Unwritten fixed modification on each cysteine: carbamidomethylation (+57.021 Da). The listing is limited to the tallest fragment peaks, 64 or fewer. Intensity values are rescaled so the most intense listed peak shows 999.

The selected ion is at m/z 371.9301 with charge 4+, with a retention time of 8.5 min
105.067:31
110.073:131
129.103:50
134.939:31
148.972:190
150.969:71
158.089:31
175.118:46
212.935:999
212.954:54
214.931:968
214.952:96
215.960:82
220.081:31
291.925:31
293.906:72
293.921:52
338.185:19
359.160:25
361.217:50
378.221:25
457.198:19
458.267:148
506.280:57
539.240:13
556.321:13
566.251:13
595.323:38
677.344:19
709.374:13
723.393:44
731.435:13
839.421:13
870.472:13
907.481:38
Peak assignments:
175.118	y1 +R
361.217	y3 +SV
458.267	y4 +P
595.323	y5 +H
723.393	y7 +GA
907.481	y9 +PS
158.089	y1-NH3
110.073	imm H
Peptide candidates:
  SCSKDPSGAHPSVR (fairly high, 90%)
Formula: C59H97N21O22S
Share of listed intensity explained: 15%
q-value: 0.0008
Organism: Mus musculus
Neutral mass: 1483.691 Da

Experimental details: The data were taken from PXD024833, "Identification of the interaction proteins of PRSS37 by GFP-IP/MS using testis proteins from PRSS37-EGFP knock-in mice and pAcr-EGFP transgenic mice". The biological material was derived from Mus musculus. Testis lysates immunoprecipitated with anti-GFP mAb magnetic beads; SDS elution, TCA precipitation, reduction/alkylation, trypsin digestion; nanoLC C18 90 min gradient on TripleTOF 5600, IDA mode. The sample: material: testis; genotype: PRSS37-EGFP knock-in heterozygous; extract: anti-GFP immunoprecipitation. Proteolysis: trypsin. Recorded on TripleTOF 5600.